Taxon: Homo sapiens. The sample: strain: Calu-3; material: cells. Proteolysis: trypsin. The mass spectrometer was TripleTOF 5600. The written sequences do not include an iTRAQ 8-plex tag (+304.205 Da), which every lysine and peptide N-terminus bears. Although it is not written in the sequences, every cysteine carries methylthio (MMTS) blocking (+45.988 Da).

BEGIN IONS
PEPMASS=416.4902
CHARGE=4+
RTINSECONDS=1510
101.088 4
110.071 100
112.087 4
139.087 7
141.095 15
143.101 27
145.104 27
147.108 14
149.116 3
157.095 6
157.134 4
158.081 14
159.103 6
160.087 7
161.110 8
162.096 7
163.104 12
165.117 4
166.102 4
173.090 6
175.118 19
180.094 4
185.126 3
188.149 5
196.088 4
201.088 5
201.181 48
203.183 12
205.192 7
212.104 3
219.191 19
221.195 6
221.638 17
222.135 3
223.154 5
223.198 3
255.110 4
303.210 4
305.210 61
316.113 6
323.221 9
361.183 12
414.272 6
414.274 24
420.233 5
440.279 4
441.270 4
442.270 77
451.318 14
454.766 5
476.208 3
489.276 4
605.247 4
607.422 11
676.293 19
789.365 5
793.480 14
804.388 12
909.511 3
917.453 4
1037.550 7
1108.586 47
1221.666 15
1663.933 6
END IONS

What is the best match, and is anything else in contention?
{"HIAEDADRK": "secure"}

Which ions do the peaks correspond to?
451.318,y1
607.422,y2
793.480,y4
1037.550,y6
1108.586,y7
1221.666,y8
442.270,b1
221.638,b1^2
414.274,a1
316.113,int AED
110.071,immonium H
112.087,immonium R-17
305.210,whole tag

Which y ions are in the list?
y1, y2, y4, y6, y7 and y8.

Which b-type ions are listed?
b1.

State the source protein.
Tropomyosin alpha-1 chain (TPM1, P09493), residues 153 to 161.